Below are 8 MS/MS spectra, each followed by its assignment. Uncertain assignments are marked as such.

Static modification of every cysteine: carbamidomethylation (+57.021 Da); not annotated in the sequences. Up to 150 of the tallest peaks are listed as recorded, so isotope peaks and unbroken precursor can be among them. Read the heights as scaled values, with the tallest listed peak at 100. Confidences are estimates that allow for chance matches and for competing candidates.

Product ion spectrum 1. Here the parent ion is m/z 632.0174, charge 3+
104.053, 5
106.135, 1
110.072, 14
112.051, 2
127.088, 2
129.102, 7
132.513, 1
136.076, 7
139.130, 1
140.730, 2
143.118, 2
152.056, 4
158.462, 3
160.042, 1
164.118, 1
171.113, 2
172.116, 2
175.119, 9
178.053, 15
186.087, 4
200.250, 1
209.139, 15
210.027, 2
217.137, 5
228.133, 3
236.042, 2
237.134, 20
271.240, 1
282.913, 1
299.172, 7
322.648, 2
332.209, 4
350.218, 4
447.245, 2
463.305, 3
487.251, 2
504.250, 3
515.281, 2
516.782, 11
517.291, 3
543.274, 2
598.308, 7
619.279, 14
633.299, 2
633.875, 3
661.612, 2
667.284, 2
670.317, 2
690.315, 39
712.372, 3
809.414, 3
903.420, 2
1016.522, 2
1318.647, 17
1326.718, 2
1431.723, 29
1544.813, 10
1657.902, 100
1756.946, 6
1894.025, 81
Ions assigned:
  1657.902 y16
  1894.025 prec
  1431.723 y14
  237.134 b2
  1318.647 y13
  209.139 a2
  110.072 Imm-H
  516.782 y9²⁺
  1544.813 y15
  175.119 y1
  1756.946 y17
  104.053 Imm-M
  332.209 b3-H2O
  350.218 b3
  463.305 b4
  228.133 internal IGG
  143.118 internal IG-CO
  487.251 y4-NH3
  171.113 internal IG
Proposed peptide: HVLIIGGGDGAMLREVTR
Confidence: 90%
Cleavages seen: 7 of 17
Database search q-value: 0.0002
Protein match: Polyamine aminopropyltransferase (speE, P66834)
Species: Escherichia coli

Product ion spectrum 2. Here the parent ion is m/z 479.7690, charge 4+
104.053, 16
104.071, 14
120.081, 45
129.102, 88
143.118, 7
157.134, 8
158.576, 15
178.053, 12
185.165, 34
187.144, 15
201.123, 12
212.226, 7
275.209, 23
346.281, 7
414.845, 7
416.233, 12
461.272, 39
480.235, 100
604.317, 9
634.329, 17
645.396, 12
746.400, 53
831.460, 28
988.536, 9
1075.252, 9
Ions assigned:
  129.102 y1-H2O
  461.272 y4
  831.460 y8
  275.209 y2
  104.053 Imm-M
  416.233 y8²⁺
  201.123 a2
  645.396 y6
Proposed peptide: VEKITLNMGVGEAIADKK
Confidence: 60%
Could also be: anything else (confidence 40%)

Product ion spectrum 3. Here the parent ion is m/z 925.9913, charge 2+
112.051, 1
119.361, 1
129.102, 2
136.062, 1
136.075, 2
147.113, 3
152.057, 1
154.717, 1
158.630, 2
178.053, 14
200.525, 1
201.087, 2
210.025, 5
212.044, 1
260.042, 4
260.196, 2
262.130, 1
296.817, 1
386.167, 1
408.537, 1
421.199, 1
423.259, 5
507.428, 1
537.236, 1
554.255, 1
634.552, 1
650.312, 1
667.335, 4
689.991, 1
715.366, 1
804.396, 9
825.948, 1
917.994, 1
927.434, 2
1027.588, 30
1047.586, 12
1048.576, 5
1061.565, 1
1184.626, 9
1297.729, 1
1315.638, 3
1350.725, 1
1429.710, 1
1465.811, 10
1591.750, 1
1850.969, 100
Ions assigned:
  1850.969 prec
  1047.586 y10
  1465.811 y14
  1184.626 y11
  804.396 b8
  423.259 y3
  667.335 b7
  1315.638 b14
  147.113 y1
  129.102 y1-H2O
  260.196 y2
  201.087 b2
  136.075 Imm-Y
  386.167 b4
  650.312 b7-NH3
  554.255 b6
  825.948 y16²⁺
  537.236 b6-NH3
  1297.729 y12
Proposed peptide: AEANPALHPGQSAAIYLK
Confidence: 90%
Cleavages seen: 9 of 17
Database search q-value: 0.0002
Protein match: Phenylalanine--tRNA ligase beta subunit (pheT, Q8XE32)
Species: Escherichia coli

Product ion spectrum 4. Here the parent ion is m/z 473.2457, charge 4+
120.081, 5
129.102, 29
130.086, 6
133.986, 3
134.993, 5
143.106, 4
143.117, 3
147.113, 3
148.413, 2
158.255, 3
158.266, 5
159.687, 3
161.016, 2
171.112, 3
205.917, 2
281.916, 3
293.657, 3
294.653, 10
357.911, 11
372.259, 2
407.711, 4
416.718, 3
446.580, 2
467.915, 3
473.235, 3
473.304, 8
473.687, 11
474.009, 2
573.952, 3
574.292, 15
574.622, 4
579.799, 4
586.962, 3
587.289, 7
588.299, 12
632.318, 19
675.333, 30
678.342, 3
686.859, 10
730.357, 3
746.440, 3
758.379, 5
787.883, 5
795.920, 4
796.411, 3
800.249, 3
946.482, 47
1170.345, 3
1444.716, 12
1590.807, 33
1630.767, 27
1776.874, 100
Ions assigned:
  1776.874 y16
  1590.807 y14
  129.102 y1-H2O
  686.859 y12²⁺
  130.086 y1-NH3
  120.081 Imm-F
  795.920 y14²⁺
  678.342 y12-NH3²⁺
  573.952 y15³⁺
  171.112 b2
  143.117 a2
  147.113 y1
Proposed peptide: LGEFAPTRTYRGHAADK
Confidence: 90%
Cleavages seen: 5 of 16
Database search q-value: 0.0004
Protein match: Small ribosomal subunit protein uS19 (rpsS, P0A7U5)
Species: Escherichia coli

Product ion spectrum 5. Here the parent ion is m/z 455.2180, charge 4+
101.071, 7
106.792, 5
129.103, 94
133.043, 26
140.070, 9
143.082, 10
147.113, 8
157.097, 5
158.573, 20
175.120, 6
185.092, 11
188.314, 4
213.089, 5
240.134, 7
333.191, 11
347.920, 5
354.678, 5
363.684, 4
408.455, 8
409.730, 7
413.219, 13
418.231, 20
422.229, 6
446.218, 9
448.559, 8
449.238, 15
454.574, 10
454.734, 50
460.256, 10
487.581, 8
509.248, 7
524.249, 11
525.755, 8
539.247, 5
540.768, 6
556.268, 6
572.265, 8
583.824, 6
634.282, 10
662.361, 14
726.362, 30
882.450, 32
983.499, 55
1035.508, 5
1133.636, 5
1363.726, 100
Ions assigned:
  129.103 y1-H2O
  983.499 y8
  882.450 y7
  726.362 y5
  133.043 Imm-C(cam)
  662.361 y5-CH4SO
  413.219 y6²⁺
  147.113 y1
  572.265 y9²⁺
  101.071 Imm-Q
  556.268 b5-H2O
  354.678 y5-H2O²⁺
  213.089 b2-H2O
  363.684 y5²⁺
Proposed peptide: ETQKSTCTGVEM(+15.99)FRK
Confidence: 90%
Cleavages seen: 6 of 14
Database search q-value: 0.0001
Protein match: Elongation factor Tu (tufA, P0A6N3)
Species: Escherichia coli

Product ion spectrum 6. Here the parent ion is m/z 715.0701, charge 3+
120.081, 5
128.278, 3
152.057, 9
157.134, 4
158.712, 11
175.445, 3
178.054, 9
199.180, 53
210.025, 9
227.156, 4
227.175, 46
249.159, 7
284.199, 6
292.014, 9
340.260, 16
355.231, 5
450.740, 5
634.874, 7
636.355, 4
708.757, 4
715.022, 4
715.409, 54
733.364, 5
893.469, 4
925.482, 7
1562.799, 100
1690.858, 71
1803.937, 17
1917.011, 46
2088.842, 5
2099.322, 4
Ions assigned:
  1562.799 y15
  1690.858 y17
  199.180 a2
  227.175 b2
  1917.011 y19
  1803.937 y18
  340.260 b3
  284.199 internal LLG
  355.231 internal LLGA
  120.081 Imm-F
  893.469 y18-H2O²⁺
Proposed peptide: IILLGAPGAGKGTQAQFIMEK
Confidence: 90%
Cleavages seen: 4 of 20
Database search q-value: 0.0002
Protein match: Adenylate kinase (adk, P69442)
Species: Escherichia coli

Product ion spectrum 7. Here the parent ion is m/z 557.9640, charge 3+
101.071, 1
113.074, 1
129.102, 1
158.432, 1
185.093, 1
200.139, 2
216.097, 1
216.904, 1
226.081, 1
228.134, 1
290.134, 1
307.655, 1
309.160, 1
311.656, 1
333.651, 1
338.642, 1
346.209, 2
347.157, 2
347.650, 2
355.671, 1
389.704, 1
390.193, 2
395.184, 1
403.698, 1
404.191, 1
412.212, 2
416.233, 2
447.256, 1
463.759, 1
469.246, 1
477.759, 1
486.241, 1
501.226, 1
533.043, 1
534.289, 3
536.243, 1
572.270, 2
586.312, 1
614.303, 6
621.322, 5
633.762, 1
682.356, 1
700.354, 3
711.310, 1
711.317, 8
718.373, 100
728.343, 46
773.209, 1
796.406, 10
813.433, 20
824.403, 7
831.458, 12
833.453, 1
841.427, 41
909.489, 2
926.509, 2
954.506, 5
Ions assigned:
  718.373 y8
  728.343 b8
  841.427 b9
  813.433 a9
  831.458 y9
  711.317 b8-NH3
  824.403 b9-NH3
  614.303 b7
  954.506 b10
  621.322 y7
  700.354 a8
  534.289 y6
  200.139 y2-H2O
  416.233 y9²⁺
  346.209 y4
  412.212 b9-H2O²⁺
  447.256 y5
  307.655 b7²⁺
  355.671 b8-H2O²⁺
  101.071 Imm-Q
  228.134 internal NI
  477.759 b10²⁺
  469.246 b10-NH3²⁺
  486.241 b6
  129.102 y1-H2O
  216.097 internal SQ
  185.093 internal PS
Proposed peptide: GGRGASQNIIPSSTGAAK
Confidence: 90%
Cleavages seen: 9 of 17
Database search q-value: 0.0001
Protein match: Glyceraldehyde-3-phosphate dehydrogenase A (gapA, P0A9B4)
Species: Escherichia coli

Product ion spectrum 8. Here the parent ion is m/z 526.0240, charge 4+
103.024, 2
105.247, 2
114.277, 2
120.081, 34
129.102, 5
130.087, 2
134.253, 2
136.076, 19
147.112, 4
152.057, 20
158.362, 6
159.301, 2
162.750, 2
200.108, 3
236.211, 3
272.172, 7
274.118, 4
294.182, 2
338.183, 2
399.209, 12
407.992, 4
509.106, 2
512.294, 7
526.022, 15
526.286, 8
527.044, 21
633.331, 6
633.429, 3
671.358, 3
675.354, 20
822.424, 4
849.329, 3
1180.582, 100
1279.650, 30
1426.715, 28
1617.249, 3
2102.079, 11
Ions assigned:
  1180.582 b11
  120.081 Imm-F
  1279.650 b12
  1426.715 b13
  675.354 y5
  136.076 Imm-Y
  526.022 prec⁴⁺
  399.209 y3
  512.294 y4
  822.424 y6
  200.108 y3²⁺
  338.183 y5²⁺
Proposed peptide: RPPGREAFPGDVFYLHSR
Confidence: 90%
Cleavages seen: 5 of 17
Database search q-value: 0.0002
Protein match: ATP synthase subunit alpha (atpA, P0ABB2)
Species: Escherichia coli

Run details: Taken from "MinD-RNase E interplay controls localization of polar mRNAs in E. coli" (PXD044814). Sample organism: Escherichia coli. Peptides were generated by digestion with trypsin. Mass spectrometer: Q Exactive Plus. The software merged each recognised isotope cluster into one peak at charge 1.